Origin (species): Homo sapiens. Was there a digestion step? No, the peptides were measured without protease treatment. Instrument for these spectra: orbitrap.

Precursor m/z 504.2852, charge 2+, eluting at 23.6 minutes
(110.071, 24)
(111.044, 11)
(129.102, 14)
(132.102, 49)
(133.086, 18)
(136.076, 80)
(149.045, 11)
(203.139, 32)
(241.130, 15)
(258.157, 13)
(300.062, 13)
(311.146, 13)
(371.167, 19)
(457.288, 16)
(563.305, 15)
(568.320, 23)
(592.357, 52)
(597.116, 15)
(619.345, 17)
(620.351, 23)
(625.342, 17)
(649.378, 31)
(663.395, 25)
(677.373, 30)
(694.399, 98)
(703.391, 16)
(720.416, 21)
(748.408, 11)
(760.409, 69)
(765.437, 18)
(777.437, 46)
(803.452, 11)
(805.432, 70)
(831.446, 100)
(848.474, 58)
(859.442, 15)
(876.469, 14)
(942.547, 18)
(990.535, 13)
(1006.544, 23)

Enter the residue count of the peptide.
Length: 9 residues.

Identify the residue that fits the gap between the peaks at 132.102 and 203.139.
Delta = 71.037; match: alanine (A) (residue mass 71.037).

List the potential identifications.
TRKAYGQAL (confidence 99%)

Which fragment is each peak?
immonium Y at 136.076, b7 at 805.432, a8 at 848.474, a5 at 592.357, y1 at 132.102, a7 at 777.437, y2 at 203.139, a6 at 649.378, b6 at 677.373, b5 at 620.351, b4 at 457.288, b2-NH3 at 241.130, b8-NH3 at 859.442, b8 at 876.469, b2 at 258.157

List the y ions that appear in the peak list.
y1 and y2.

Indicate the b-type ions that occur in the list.
b2, b4, b5, b6, b7 and b8.